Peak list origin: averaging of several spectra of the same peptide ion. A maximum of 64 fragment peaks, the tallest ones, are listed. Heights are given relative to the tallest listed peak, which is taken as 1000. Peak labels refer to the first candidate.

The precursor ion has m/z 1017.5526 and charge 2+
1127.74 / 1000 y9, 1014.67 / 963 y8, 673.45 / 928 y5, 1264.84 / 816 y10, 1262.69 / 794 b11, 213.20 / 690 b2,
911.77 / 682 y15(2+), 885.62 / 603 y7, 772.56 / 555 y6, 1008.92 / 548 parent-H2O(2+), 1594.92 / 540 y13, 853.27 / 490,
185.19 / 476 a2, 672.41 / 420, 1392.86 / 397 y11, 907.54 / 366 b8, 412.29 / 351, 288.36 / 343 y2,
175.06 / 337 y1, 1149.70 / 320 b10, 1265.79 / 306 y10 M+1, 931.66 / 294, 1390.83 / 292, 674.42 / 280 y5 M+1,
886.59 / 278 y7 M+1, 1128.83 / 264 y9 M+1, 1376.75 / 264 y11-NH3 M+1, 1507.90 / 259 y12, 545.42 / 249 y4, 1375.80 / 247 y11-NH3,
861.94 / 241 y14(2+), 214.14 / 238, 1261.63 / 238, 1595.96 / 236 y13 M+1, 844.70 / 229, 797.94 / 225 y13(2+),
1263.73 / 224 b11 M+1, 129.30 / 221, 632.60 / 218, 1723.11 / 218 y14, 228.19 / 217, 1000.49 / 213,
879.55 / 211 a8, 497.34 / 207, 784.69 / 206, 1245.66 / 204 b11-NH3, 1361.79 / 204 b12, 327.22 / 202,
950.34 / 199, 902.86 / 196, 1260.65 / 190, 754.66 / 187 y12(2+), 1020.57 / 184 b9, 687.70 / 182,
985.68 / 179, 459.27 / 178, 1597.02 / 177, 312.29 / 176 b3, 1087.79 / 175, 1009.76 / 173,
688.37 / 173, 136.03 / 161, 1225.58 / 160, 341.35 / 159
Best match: VLVQSDQHLELVQQEIR 0.99
Modifications: none | Formula: C88H148N26O29 | Theoretical neutral mass: 2033.0906 Da | Share of listed intensity explained: 70% | Bonds covered: 14 of 16

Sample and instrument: The sample under study is from Zea mays. Peptides were fragmented with HCD. Low-resolution MS/MS; allow 0.5 m/z on fragment masses.